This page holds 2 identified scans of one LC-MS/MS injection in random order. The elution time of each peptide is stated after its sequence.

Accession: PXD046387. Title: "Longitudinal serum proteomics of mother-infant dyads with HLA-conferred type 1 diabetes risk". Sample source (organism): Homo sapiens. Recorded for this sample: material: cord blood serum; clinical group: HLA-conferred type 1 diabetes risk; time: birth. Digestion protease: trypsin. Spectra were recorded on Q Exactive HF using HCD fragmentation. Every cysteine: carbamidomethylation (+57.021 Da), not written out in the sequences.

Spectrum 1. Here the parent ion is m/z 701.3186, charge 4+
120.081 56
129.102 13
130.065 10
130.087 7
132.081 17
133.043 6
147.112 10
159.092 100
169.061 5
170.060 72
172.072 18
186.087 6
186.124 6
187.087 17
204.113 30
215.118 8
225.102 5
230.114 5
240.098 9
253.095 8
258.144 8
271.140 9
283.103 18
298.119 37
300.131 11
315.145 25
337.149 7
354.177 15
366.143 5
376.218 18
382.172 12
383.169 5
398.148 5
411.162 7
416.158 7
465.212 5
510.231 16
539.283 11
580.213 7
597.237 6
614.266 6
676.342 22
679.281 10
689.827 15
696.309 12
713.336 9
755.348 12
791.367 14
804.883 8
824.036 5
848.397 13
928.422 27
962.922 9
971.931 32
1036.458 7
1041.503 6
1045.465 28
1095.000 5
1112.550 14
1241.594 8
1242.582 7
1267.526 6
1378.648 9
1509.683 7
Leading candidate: WQQGNVFSCSVMHEALHN(deam)HYTQK
Probability correct: 0.99
Interpreted peaks:
120.081 56 F immonium
129.102 13 y1-H2O
130.065 10 ?
130.087 7 y1-NH3
132.081 17 ?
133.043 6 C(cam) immonium
147.112 10 y1
159.092 100 W immonium
169.061 5 ?
170.060 72 ?
172.072 18 internal-GN
186.087 6 internal-QG
186.124 6 ?
187.087 17 ?
204.113 30 ?
215.118 8 ?
225.102 5 ?
230.114 5 internal-TQ
240.098 9 ?
253.095 8 internal-HN(deam)
258.144 8 y2-NH3
271.140 9 internal-GNV
283.103 18 ?
298.119 37 b2-NH3
300.131 11 internal-QGN
315.145 25 b2
337.149 7 ?
354.177 15 ?
366.143 5 ?
376.218 18 y3
382.172 12 ?
383.169 5 ?
398.148 5 internal-MHE
411.162 7 ?
416.158 7 internal-N(deam)HY
465.212 5 ?
510.231 16 ?
539.283 11 y4
580.213 7 ?
597.237 6 b5-NH3
614.266 6 b5
676.342 22 y5
679.281 10 ?
689.827 15 y11^2
696.309 12 b6-NH3
713.336 9 b6
755.348 12 y12^2
791.367 14 y6
804.883 8 y13^2
824.036 5 ?
848.397 13 y14^2
928.422 27 y7
962.922 9 y16-H2O^2
971.931 32 y16^2
1036.458 7 y17-H2O^2
1041.503 6 y8
1045.465 28 y17^2
1095.000 5 y18^2
1112.550 14 y9
1241.594 8 y10
1242.582 7 ?
1267.526 6 ?
1378.648 9 y11
1509.683 7 y12
tR = 26.5 min

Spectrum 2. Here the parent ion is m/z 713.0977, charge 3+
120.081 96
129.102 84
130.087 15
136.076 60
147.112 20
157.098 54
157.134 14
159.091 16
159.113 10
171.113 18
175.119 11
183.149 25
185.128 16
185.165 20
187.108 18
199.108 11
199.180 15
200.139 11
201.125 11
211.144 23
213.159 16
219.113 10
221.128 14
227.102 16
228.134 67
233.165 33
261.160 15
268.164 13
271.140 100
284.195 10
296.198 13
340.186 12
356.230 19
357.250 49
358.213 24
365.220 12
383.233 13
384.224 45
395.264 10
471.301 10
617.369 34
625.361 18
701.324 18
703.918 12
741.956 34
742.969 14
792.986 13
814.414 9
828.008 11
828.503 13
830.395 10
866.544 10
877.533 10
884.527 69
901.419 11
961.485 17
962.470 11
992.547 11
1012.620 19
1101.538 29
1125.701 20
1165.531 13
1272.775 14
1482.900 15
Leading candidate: (carb)-LNLVATPLFLKPGIPYPIK
Probability correct: 0.90
Interpreted peaks:
120.081 96 F immonium
129.102 84 a1
130.087 15 y1-NH3
136.076 60 Y immonium
147.112 20 y1
157.098 54 b1
157.134 14 ?
159.091 16 ?
159.113 10 ?
171.113 18 internal-VA
175.119 11 ?
183.149 25 internal-PL-CO
185.128 16 ?
185.165 20 internal-LV-CO
187.108 18 ?
199.108 11 internal-TP
199.180 15 ?
200.139 11 internal-NL-CO
201.125 11 ?
211.144 23 internal-PL
213.159 16 internal-LV
219.113 10 ?
221.128 14 ?
227.102 16 ?
228.134 67 internal-NL
233.165 33 internal-LF-CO
261.160 15 internal-LF
268.164 13 internal-PGI
271.140 100 b2
284.195 10 internal-LVA
296.198 13 ?
340.186 12 ?
356.230 19 a3
357.250 49 y3
358.213 24 internal-PLF
365.220 12 internal-PGIP
383.233 13 ?
384.224 45 b3
395.264 10 ?
471.301 10 ?
617.369 34 y5
625.361 18 ?
701.324 18 ?
703.918 12 ?
741.956 34 y13^2
742.969 14 ?
792.986 13 ?
814.414 9 ?
828.008 11 y15^2
828.503 13 y15^2 13C
830.395 10 ?
866.544 10 ?
877.533 10 y16^2
884.527 69 y8
901.419 11 ?
961.485 17 ?
962.470 11 ?
992.547 11 ?
1012.620 19 y9
1101.538 29 ?
1125.701 20 y10
1165.531 13 ?
1272.775 14 y11
1482.900 15 y13
tR = 40.3 min